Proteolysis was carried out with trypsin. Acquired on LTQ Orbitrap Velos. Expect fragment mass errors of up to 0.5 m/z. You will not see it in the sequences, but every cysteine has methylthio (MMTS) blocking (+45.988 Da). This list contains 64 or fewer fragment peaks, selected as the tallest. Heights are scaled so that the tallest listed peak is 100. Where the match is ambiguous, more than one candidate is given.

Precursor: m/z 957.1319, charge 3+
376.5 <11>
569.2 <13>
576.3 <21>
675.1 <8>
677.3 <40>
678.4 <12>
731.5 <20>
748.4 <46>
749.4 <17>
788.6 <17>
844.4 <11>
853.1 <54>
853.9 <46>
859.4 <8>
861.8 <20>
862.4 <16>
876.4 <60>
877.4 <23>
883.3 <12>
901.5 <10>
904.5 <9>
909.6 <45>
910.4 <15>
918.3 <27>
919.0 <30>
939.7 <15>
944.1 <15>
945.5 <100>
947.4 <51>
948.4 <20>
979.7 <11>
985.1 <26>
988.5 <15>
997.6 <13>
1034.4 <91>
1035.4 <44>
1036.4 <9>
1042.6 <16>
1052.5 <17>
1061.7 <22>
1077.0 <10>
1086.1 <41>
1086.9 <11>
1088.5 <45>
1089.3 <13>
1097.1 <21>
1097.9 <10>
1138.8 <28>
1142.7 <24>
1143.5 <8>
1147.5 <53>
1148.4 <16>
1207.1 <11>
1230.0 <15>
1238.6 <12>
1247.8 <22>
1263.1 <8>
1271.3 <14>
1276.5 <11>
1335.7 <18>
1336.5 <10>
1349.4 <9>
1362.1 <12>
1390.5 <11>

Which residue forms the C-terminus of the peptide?
The residue is lysine (K).

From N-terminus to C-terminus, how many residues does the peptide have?
27 residues.

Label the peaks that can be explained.
576.3 y6, 677.3 y7 +T, 748.4 y8 +A, 876.4 y9 +Q, 947.4 y10 +A, 1034.4 y11 +S, 1147.5 y12 +L, 1276.5 y13 +E, 1390.5 y14 +N, 985.1 y19++, 1042.6 y20++ +D, 1086.1 y21++ +S, 1142.7 y22++ +L, 1207.1 y23++ +E, 1271.3 y24++ +Q, 1335.7 y25++ +E, 901.5 b8, 861.8 b15++, 918.3 b16++ +L, 997.6 b18++ +SA, 1061.7 b19++ +Q, 1097.1 b20++ +A, 1247.8 b23++ +TSI, 859.4 y9-NH3, 1263.1 y24-NH3++, 569.2 b5-NH3, 883.3 b8-H2O, 909.6 b16-H2O++, 988.5 b18-H2O++, 1052.5 b19-H2O++, 1238.6 b23-H2O++ or b11, 1362.1 b26++ or y26-H2O++, 678.4 y7 M+1, 749.4 y8 M+1, 877.4 y9 M+1, 948.4 y10 M+1, 1035.4 y11 M+1, 1148.4 y12 M+1

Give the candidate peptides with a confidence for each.
QAEQELSDAHEQLNELSAQATSISAAK
How sure: almost certain

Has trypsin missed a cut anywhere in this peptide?
None were missed.

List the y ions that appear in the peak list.
y6, y7, y8, y9, y10, y11, y12, y13, y14, y19, y20, y21, y22, y23, y24 and y25.

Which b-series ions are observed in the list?
b8, b15, b16, b18, b19, b20 and b23.